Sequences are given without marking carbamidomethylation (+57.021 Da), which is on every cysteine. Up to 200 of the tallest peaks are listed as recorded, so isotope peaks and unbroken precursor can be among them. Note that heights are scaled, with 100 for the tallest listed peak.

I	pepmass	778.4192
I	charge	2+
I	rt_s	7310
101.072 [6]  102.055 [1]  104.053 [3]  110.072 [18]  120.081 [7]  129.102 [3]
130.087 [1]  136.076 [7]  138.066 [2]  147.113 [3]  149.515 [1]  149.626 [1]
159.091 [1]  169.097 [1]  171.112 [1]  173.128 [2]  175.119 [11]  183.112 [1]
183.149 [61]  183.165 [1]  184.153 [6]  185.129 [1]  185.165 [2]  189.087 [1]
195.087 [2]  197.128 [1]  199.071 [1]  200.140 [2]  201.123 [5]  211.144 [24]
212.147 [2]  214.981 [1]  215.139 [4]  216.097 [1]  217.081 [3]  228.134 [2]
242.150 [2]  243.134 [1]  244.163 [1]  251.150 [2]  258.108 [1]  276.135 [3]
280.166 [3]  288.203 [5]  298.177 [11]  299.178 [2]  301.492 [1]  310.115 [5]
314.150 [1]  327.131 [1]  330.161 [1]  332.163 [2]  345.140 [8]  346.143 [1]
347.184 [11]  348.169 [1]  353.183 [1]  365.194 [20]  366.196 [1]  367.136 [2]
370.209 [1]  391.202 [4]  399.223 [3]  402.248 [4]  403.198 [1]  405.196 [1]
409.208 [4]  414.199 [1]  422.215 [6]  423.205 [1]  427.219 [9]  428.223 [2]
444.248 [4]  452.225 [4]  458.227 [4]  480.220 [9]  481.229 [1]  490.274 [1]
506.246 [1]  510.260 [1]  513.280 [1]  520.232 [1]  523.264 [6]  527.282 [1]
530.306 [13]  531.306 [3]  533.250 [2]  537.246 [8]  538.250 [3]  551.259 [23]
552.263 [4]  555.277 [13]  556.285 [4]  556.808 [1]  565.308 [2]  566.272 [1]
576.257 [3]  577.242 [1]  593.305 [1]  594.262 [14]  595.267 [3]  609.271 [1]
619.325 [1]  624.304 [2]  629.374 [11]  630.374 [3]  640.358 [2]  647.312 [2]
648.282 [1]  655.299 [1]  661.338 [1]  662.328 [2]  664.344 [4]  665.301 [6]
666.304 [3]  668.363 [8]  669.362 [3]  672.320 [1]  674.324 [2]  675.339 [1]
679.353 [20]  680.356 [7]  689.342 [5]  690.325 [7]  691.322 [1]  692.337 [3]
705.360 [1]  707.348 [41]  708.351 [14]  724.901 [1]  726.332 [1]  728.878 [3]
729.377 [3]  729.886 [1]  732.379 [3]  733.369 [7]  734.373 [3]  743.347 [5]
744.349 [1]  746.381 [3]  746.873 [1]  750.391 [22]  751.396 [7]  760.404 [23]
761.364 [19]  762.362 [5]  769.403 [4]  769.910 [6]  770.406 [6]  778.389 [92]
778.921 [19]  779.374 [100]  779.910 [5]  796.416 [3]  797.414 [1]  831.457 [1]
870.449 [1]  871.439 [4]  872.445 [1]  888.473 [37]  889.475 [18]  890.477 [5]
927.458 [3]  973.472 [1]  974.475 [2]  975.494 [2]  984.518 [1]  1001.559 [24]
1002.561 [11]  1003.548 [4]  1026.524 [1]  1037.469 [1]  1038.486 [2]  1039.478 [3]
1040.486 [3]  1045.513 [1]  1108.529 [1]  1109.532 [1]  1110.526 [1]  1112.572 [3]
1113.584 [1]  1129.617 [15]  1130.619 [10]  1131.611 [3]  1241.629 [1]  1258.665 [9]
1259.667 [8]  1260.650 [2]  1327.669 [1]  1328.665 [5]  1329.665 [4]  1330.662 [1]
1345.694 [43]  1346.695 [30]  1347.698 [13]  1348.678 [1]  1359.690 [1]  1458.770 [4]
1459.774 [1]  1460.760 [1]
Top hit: PISEQIQMVQNLR 0.99
Mods: none
Share of listed intensity explained: 43%
Cleavages seen: 12 of 12
Protein's organism: Gallus gallus
Measured neutral mass: 1554.824 Da
Annotated peaks: imm Q 101.07 | imm E 102.06 | imm M 104.05 | int. IS-CO 173.13 | y1 175.12 | int. IS-H2O 183.11 | a2 183.15 | a2 isotope 184.15 | int. SE-CO 189.09 | int. SE-H2O 199.07 | int. VQ-CO 200.14 | int. IS 201.12 | b2 211.14 | b2 isotope 212.15 | int. SE 217.08 | int. VQ 228.13 | int. QI 242.15 | int. EQ 258.11 | b3-H2O 280.17 | y2 288.20 | b3 298.18 | b3 isotope 299.18 | int. SEQ-H2O 327.13 | int. SEQ 345.14 | int. SEQ isotope 346.14 | int. QIQ 370.21 | a4 399.22 | y3 402.25 | b4-H2O 409.21 | b4 427.22 | b4 isotope 428.22 | int. ISEQ 458.23 | y4-NH3 513.28 | a5 527.28 | y4 530.31 | y4 isotope 531.31 | b5 555.28 | b5 isotope 556.29 | y9++ 565.31 | y5 629.37 | y5 isotope 630.37 | y11-H2O++ 664.34 | b6 668.36 | b6 isotope 669.36 | precursor-H2O++ 769.40 | precursor-NH3++ 769.91 | precursor-NH3++ isotope 770.41 | b7 796.42 | b7 isotope 797.41 | y7-NH3 871.44 | y7-NH3 isotope 872.45 | y7 888.47 | y7 isotope 889.48 | y7 2nd isotope 890.48 | b8 927.46 | y8 1001.56 | y8 isotope 1002.56 | b9 1026.52 | y9 1129.62 | y9 isotope 1130.62 | y10-NH3 1241.63 | y10 1258.67 | y10 isotope 1259.67 | y11-H2O 1327.67 | y11-NH3 1328.67 | y11-NH3 isotope 1329.67 | y11-NH3 2nd isotope 1330.66 | y11 1345.69 | y11 isotope 1346.70 | y11 2nd isotope 1347.70 | y12 1458.77 | y12 isotope 1459.77

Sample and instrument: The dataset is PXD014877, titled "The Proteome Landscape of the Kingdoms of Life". Sample details: organism: Gallus gallus; fraction: high-pH fraction 7. For digestion, trypsin was used. Instrument: Q Exactive (fragmentation by HCD).